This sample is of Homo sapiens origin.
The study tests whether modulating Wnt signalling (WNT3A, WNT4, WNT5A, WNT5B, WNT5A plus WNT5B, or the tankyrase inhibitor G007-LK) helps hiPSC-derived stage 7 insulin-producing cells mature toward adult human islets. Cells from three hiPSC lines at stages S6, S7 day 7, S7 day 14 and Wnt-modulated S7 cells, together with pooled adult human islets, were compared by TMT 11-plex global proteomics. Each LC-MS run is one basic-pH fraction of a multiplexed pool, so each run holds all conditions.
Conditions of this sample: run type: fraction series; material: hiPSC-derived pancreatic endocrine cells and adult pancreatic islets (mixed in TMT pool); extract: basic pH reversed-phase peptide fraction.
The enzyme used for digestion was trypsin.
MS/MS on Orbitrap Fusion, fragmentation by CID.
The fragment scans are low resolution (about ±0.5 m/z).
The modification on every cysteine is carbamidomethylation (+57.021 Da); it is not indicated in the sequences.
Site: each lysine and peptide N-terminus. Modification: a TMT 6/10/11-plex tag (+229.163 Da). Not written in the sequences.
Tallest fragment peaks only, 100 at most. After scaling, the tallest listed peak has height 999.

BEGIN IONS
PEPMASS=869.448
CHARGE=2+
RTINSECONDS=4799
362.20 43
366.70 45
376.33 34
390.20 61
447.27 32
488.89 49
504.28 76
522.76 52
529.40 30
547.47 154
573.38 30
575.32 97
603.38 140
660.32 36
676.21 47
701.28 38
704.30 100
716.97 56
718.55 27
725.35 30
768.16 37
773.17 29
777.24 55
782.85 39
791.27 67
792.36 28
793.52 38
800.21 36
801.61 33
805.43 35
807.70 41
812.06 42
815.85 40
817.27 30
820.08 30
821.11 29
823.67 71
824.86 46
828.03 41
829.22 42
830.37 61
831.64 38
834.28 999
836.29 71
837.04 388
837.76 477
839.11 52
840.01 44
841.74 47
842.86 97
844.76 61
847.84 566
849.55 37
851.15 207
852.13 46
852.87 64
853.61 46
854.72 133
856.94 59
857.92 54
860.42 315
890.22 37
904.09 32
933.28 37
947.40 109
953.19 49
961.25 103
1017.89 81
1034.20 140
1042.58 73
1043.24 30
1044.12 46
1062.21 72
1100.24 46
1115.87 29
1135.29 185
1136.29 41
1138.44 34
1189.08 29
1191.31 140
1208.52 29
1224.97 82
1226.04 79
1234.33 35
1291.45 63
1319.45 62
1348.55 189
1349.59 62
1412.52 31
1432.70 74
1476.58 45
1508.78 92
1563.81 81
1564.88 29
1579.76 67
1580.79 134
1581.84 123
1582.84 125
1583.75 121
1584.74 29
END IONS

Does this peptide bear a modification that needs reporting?
No, nothing to report.

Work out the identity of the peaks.
777.24 y6, 890.22 y7, 947.40 y8, 1034.20 y9, 1135.29 y10, 1348.55 y13, 390.20 b1, 447.27 b2, 504.28 b3, 603.38 b4, 704.30 b5, 791.27 b6, 961.25 b8, 1191.31 b10, 1319.45 b11, 1432.70 b12, 1563.81 b13, 773.17 b6-H2O, 830.37 b7-H2O, 362.20 a1, 575.32 a4, 860.42 precursor-H2O^2, 792.36 b6 iso1, 1136.29 y10 iso1, 1349.59 y13 iso1, 1564.88 b13 iso1

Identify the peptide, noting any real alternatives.
CGGVTSGLTEQLMR
Certainty: almost certain
Runners-up: none